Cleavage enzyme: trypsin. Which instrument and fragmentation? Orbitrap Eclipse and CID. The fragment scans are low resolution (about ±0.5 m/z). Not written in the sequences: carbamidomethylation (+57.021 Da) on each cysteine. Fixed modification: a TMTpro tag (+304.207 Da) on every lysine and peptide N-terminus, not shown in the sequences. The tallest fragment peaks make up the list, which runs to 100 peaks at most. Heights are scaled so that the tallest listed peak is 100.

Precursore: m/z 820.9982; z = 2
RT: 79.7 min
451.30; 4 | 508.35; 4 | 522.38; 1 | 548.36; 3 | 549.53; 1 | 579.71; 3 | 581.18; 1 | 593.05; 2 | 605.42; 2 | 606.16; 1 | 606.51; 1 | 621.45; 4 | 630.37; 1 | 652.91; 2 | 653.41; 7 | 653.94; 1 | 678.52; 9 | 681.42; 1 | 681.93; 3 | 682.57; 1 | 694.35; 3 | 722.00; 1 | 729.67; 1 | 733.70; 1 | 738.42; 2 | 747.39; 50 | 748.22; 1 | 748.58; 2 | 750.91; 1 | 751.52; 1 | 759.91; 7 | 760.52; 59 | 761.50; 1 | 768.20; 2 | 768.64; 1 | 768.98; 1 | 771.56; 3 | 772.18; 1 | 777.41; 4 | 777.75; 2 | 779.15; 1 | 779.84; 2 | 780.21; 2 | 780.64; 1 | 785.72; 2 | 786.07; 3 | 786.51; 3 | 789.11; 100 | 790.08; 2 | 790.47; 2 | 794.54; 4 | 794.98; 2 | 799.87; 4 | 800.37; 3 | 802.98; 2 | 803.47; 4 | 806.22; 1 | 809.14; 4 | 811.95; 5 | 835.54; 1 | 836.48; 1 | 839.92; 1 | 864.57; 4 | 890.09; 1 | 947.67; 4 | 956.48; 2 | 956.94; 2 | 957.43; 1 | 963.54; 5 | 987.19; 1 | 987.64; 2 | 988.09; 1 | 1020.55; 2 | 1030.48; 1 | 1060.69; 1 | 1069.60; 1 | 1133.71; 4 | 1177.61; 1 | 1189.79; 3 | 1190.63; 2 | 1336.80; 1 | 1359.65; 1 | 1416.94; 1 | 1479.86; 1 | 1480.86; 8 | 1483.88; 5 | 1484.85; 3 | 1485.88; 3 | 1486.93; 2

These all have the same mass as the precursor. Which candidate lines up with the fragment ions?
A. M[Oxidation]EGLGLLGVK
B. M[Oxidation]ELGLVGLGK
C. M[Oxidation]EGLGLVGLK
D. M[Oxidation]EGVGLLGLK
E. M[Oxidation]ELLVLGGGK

The answer is B, M[Oxidation]ELGLVGLGK. Counting the matched b and y ions gives 6 for A, 15 for B, 8 for C, 8 for D and 9 for E.

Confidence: 0.99
Fragment annotation:
y1 +K	451.30
y2 +G	508.35
y3 +L	621.45
y4 +G	678.52
y7 +GLV	947.67
y9 +EL	1189.79
b3 +M[Oxidation]EL	694.35
b5 +GL	864.57
b6 +V	963.54
b8 +GL	1133.71
y5-NH3	760.52
y5-NH3 13C	761.50